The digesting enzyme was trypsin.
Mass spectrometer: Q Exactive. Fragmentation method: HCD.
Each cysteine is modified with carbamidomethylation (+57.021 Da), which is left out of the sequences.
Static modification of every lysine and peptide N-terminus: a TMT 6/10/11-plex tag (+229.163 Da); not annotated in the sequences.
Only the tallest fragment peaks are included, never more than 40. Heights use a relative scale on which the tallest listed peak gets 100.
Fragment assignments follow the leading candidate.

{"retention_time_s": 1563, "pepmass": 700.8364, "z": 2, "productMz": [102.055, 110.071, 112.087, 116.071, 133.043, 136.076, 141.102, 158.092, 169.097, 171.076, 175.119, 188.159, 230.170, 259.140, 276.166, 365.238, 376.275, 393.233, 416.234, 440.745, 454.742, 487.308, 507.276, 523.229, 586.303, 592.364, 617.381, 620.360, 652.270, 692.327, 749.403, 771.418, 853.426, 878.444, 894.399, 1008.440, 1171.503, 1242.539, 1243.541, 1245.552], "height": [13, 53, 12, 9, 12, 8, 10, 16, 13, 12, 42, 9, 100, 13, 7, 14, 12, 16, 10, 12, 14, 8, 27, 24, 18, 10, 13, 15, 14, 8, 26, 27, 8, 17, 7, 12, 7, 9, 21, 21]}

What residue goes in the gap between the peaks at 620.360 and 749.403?
Between the peaks lies a gap of 129.043, matching glutamate (E), for which the residue mass is 129.043.

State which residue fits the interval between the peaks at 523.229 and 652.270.
The two peaks differ by 129.041; this matches glutamate (E), residue mass 129.043.

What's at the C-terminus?
R = arginine.

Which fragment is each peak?
175.119: y1+ | 276.166: y2+ | 523.229: y4+ | 652.270: y5+ | 894.399: y7+ | 1008.440: y8+ | 393.233: b1+ | 507.276: b2+ | 620.360: b3+ | 749.403: b4+ | 878.444: b5+ | 158.092: y1-NH3+ | 259.140: y2-NH3+ | 365.238: a1+ | 592.364: a3+ | 692.327: precursor-NH3++ | 102.055: E immonium | 112.087: R-NH3 immonium | 133.043: C(cam) immonium | 136.076: Y immonium | 230.170: cleaved tag

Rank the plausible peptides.
YNLEESCTR
Conf.: 99%

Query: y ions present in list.
y1, y2, y4, y5, y7 and y8.

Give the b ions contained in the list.
b1, b2, b3, b4 and b5.

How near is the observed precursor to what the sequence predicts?
Error -1.6 ppm vs. calculated m/z 700.8375.

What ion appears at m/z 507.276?
That peak, m/z 507.276, is b2+: the first 2 residues (YN), charge 1+.